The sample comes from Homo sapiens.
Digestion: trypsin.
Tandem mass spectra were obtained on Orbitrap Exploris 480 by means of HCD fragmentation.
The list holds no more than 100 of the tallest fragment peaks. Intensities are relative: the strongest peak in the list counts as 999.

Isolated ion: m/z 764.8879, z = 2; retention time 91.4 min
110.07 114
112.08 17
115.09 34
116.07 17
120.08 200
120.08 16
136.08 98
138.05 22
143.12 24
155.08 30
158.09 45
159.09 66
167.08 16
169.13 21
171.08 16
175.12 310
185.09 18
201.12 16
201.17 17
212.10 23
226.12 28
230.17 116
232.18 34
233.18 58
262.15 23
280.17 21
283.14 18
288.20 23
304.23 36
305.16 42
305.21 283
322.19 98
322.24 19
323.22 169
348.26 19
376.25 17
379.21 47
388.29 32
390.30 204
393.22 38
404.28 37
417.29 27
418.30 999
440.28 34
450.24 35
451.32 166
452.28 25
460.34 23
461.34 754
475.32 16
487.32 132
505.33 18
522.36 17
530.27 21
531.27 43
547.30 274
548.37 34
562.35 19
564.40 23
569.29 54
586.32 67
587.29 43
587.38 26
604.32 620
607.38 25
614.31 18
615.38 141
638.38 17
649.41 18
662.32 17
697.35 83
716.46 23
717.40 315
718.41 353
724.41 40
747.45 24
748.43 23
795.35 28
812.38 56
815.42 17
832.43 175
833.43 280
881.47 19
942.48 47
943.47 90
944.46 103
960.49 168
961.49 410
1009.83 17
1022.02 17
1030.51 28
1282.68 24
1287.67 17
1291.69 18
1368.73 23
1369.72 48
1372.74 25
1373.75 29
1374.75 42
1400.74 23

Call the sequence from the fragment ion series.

The neutral mass calculated from the precursor m/z 764.8879 and charge 2+ is 1527.761 Da.

From a start of water plus a proton (19.018), the y ions read from the C-terminal end:
y1 175.12: +156.10 = R
y2 322.19: +147.07 = F
y3 393.22: +71.03 = A
y4 450.24: +57.02 = G
y5 547.30: +97.06 = P
y6 604.32: +57.02 = G
y7 717.40: +113.08 = L/I
y8 832.43: +115.03 = D
y9 960.49: +128.06 = Q
Final y -> MH+: 568.28 = residues left unassigned

The b series goes from the N-terminus, and its starting value is a proton (1.007):
b1 418.30: +417.29 = L/I with the terminal +304.21
b2 569.29: +150.99 = C(+47.98)
b3 697.35: +128.06 = Q
b4 812.38: +115.03 = D

The peptide matched here is (+304.21)-LC(+47.98)QDLGPGAFR; its mass is calculated as 1527.768 Da. The steps do not tell L from I, so the letters chosen there are not shown by the ladders.

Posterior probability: 90%
Interpreted peaks: {"imm F": 120.08, "internal-GP": 155.08, "y1-NH3+": 158.09, "y1+": 175.12, "internal-GPG": 212.10, "internal-PGA": 226.12, "internal-GPGA": 283.14, "y2-NH3+": 305.16, "cleaved tag": 305.21, "y2+": 322.19, "a1+": 390.30, "y3+": 393.22, "b1+": 418.30, "y4+": 450.24, "y5-NH3+": 530.27, "y5+": 547.30, "b2+": 569.29, "y6-NH3+": 587.29, "y6+": 604.32, "b3+": 697.35, "y7+": 717.40, "b4-NH3+": 795.35, "b4+": 812.38, "y8+": 832.43, "y9-H2O+": 942.48, "y9+": 960.49}